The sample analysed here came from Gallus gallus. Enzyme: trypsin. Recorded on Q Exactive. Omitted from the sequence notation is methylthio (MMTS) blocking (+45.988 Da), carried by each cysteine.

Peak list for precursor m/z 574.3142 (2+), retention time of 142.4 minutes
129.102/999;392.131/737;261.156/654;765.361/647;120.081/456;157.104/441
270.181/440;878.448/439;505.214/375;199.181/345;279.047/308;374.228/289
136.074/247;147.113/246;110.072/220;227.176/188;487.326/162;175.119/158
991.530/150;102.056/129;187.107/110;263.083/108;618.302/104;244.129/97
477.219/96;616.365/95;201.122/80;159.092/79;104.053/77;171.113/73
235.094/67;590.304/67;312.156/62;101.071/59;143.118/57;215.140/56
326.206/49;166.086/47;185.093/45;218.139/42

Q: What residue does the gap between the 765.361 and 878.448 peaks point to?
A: Difference 113.087, in line with leucine or isoleucine (L/I) (residue mass 113.084).

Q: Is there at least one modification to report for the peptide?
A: The answer is no.

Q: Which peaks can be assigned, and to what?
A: y1 +K (147.113); y2 +N (261.156); y4 +LI (487.326); y5 +E (616.365); y6 +C (765.361); y7 +L (878.448); y8 +I (991.530); b3 +GVI (270.181); y2-NH3 (244.129); a2 (129.102); int(IL-CO) (199.181); int(IL) (227.176); int(CE) (279.047); int(LCE) (392.131); int(ILCE) (505.214); imm(E) (102.056)

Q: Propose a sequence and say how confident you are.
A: {"GVILCELINK": "99%"}

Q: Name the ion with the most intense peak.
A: The peak at m/z 129.102 is the ion a2, which here means the first 2 residues (GV), charge 1+, minus CO.

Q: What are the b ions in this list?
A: b3.

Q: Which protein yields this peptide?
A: Calponin-1 (CNN1, P26932), residues 57 to 66.

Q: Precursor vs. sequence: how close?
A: That is an error of -0.2 ppm, since the calculated m/z is 574.3143.